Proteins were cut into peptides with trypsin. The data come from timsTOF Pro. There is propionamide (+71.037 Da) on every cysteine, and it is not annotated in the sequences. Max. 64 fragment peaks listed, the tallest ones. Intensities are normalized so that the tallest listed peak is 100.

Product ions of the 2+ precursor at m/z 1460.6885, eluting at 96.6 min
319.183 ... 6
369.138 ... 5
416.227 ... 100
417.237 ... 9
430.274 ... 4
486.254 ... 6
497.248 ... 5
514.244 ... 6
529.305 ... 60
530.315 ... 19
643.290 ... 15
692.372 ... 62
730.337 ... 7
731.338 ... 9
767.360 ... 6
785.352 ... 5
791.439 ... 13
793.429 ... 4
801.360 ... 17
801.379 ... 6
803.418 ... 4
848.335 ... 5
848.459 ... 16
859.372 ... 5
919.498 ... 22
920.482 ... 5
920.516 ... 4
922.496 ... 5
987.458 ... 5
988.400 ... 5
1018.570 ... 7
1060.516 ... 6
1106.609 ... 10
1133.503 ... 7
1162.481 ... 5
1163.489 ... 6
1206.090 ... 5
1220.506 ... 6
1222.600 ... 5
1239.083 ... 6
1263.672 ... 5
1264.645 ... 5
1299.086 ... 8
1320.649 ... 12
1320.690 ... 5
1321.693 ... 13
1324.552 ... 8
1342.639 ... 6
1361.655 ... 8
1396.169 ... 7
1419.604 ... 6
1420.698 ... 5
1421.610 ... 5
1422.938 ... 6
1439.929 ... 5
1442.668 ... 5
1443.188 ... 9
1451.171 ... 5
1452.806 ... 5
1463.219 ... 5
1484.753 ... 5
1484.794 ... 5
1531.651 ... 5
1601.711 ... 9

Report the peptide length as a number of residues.
27 residues.

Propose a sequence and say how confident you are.
EALEAESAWCYLYGTGSVAGVYLPGSR [very strong]

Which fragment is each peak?
416.227 -> y4, 692.372 -> y6, 529.305 -> y5, 919.498 -> y9, 801.360 -> b8, 848.459 -> y8, 643.290 -> b6, 791.439 -> y7, 1324.552 -> b11, 1018.570 -> y10, 730.337 -> b7, 1396.169 -> y26^2+, 1060.516 -> y19^2+, 1419.604 -> b12-H2O, 486.254 -> a5, 514.244 -> b5, 1320.690 -> y14, 1263.672 -> y13

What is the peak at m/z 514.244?
For m/z 514.244, the assignment is b5: the first 5 residues (EALEA), charge 1+.

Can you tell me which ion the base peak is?
m/z 416.227 is assigned as y4, that is, the last 4 residues (PGSR), charge 1+.